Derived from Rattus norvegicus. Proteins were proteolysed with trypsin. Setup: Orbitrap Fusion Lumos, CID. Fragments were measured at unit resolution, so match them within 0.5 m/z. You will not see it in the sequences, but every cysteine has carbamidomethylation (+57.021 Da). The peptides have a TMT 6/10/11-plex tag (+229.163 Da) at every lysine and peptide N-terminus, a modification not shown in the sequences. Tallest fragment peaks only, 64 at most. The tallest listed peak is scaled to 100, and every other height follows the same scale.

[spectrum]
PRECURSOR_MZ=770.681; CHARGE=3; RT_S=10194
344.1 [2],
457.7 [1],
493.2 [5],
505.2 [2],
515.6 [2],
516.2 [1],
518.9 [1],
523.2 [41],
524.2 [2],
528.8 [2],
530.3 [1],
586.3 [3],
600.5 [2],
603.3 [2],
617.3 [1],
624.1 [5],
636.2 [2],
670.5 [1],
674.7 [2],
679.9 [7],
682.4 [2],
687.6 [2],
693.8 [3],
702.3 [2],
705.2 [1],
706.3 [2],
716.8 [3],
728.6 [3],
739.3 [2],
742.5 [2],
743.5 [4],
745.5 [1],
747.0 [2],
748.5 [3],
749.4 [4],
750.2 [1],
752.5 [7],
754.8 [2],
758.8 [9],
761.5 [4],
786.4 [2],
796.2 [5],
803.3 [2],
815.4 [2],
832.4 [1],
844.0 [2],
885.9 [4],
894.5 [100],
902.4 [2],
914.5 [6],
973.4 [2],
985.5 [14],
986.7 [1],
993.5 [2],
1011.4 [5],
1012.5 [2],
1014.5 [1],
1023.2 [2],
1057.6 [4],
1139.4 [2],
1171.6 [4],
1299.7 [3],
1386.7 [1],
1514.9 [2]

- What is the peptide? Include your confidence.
  GVDVSQVAWQSQGDTPCSC
Posterior probability: 99%
Also possible: none

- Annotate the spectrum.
    523.2 y4
  624.1 y5
  796.2 y7
  1011.4 y9
  1139.4 y10
  815.4 b6
  914.5 b7
  985.5 b8
  1171.6 b9
  586.3 b9++
  1299.7 b10
  1386.7 b11
  693.8 b11++
  894.5 b15++
  1023.2 b17++
  803.3 y14-H2O++
  1057.6 b18-H2O++
  524.2 y4 M+1
  986.7 b8 M+1
  1012.5 y9 M+1

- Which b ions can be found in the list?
  b6, b7, b8, b9, b10, b11, b15 and b17.

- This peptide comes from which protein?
  Ketohexokinase (Khk, Q02974), residues 80 to 98.

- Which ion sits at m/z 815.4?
  What appears at m/z 815.4 is b6, namely the first 6 residues (GVDVSQ), charge 1+.